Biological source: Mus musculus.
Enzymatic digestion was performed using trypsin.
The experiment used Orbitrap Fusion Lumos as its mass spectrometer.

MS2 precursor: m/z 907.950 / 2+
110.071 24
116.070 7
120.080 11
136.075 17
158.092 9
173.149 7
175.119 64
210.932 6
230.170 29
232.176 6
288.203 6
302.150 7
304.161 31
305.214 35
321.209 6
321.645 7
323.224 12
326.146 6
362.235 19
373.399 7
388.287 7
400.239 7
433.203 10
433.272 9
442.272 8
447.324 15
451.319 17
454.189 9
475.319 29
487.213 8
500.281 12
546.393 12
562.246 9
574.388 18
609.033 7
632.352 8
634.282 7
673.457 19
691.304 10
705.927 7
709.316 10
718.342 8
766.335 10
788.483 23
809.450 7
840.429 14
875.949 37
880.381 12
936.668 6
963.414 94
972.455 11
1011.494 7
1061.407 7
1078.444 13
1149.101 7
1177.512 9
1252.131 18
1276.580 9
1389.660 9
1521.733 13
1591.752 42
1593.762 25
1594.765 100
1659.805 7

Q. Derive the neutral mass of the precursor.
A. (m/z − 1.00728) × 2 = 1813.885 Da.

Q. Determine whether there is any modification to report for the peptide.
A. Yes, the peptide bears a TMTpro tag on the N-terminus and oxidation on M6.

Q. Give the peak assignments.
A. 120.080 [F immonium], 158.092 [y1-NH3], 175.119 [y1], 304.161 [y2], 305.214 [whole tag], 362.235 [b1], 433.203 [y3], 447.324 [a2], 475.319 [b2], 546.393 [a3], 562.246 [y4], 574.388 [b3], 673.457 [b4], 691.304 [y5-H2O], 709.316 [y5], 766.335 [y6], 788.483 [b5], 875.949 [prec-CH4SO^2], 880.381 [y7], 963.414 [y8-CH4SO], 1078.444 [y9-CH4SO], 1177.512 [y10-CH4SO], 1276.580 [y11-CH4SO], 1389.660 [y12-CH4SO]

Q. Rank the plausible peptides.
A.
* [TMTpro]-GLVVDM[Oxidation]NGFEEER (0.99)

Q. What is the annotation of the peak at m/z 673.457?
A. Assignment for m/z 673.457: b4, i.e. the first 4 residues (GLVV), charge 1+.

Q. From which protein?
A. Alanine--tRNA ligase, cytoplasmic (Aars1, Q8BGQ7), residues 433 to 445.

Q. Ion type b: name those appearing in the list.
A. b1, b2, b3, b4 and b5.

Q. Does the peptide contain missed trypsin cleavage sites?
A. Count: 0.